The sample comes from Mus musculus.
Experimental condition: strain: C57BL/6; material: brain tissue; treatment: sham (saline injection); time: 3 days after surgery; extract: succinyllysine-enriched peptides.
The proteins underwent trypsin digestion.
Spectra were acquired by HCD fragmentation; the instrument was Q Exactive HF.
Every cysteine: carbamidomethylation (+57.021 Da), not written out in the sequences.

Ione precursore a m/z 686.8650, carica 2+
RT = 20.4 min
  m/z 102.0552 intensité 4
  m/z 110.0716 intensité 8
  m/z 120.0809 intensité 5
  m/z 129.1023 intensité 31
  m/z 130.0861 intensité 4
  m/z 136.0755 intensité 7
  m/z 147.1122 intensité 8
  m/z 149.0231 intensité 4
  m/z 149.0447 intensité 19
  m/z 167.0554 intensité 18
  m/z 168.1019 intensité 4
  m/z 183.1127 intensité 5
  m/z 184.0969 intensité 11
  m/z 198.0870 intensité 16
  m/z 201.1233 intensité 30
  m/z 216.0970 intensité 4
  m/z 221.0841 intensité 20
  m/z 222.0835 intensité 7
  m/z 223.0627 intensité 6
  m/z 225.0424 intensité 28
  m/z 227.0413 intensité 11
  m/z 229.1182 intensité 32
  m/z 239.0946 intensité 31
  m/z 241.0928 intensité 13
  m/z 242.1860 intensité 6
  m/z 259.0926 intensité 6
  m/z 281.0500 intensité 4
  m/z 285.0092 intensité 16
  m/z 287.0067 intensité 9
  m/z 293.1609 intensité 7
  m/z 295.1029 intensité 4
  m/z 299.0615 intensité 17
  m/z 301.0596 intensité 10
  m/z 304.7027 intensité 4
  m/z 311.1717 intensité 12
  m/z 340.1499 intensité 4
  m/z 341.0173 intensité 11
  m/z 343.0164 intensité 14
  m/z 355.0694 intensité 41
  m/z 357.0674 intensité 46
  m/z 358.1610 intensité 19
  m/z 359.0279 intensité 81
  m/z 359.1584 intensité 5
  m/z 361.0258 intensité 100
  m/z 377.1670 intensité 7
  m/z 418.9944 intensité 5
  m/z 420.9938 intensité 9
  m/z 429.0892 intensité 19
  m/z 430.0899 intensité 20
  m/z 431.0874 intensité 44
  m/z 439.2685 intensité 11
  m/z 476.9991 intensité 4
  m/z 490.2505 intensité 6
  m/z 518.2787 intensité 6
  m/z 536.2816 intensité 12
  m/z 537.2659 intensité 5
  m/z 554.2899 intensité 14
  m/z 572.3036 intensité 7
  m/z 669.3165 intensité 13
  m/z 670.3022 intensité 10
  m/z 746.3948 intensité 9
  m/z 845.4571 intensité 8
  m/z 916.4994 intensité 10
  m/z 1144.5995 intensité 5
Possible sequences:
  VEEVAVK(+100.02)EEIK (confidence 0.90)
Modifications: succinylation on K7; Precursor mass error: +1.5 ppm; Cleavages seen: 7 of 10; Species: Mus musculus; Precursor neutral mass: 1371.715 Da; Order taken from the database: V1-E2, E8-I10
Ions assigned: Imm-E 102.0552, y1-H2O 129.1023, y1-NH3 130.0861, y1 147.1122, a2 201.1233, b2 229.1182, y2-H2O 242.1860, b3-H2O 340.1499, b3 358.1610, y4 518.2787, y5 746.3948, y6 845.4571, y7 916.4994, y9 1144.5995